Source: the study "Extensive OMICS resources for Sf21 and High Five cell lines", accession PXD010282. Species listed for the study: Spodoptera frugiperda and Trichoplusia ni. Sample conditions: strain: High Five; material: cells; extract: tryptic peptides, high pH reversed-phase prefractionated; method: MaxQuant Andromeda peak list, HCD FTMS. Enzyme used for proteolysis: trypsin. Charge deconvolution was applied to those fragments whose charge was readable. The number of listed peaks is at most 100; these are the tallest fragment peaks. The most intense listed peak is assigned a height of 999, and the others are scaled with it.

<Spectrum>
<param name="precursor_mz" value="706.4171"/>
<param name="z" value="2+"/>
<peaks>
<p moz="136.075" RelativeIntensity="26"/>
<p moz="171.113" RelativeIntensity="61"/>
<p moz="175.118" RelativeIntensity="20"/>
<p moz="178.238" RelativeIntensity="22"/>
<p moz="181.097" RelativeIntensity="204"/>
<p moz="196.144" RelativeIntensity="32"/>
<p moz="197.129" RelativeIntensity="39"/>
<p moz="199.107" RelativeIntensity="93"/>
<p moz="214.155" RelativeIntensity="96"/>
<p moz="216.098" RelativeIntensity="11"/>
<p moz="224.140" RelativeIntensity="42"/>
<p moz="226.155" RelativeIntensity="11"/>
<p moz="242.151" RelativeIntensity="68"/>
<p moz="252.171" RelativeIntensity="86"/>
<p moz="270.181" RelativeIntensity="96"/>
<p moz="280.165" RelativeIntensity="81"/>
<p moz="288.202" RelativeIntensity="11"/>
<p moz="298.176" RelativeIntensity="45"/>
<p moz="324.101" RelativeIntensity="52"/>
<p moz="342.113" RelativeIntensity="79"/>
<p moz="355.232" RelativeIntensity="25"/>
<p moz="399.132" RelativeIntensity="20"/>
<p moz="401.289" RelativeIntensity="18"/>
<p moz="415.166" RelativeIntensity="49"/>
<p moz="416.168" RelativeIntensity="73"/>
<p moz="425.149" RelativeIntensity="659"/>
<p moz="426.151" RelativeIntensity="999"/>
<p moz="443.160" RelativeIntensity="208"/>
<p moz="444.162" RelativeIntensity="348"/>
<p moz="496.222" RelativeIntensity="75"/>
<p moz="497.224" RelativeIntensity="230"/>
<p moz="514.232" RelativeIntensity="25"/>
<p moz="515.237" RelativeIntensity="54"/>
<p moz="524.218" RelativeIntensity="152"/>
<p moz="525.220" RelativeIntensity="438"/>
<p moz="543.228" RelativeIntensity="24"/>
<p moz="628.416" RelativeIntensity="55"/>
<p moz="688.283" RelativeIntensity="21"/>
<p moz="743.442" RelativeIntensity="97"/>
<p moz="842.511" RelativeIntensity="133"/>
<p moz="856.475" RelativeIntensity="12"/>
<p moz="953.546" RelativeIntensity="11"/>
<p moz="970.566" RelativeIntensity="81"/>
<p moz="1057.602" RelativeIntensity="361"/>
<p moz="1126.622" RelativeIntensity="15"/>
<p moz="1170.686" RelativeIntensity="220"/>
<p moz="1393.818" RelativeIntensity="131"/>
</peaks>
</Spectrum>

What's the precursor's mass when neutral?
1410.820 Da, from (m/z − 1.00728) × 2.

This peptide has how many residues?
It contains 12 residues.

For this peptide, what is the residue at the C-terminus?
Arginine, R.

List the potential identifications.
QLISQVDNIILR (99%)

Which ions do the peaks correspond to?
y1+ (175.118) | y2+ (288.202) | y3+ (401.289) | y5+ (628.416) | y6+ (743.442) | y7+ (842.511) | y8+ (970.566) | y9+ (1057.602) | y10+ (1170.686) | b2+ (242.151) | b3+ (355.232) | y8-NH3+ (953.546) | b2-H2O+ (224.140) | a2+ (214.155)

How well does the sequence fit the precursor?
The theoretical m/z is 706.4170, which gives an error of +0.1 ppm.

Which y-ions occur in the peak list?
y1, y2, y3, y5, y6, y7, y8, y9 and y10.

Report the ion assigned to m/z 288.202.
The peak at m/z 288.202 is y2+: the last 2 residues (LR), charge 1+.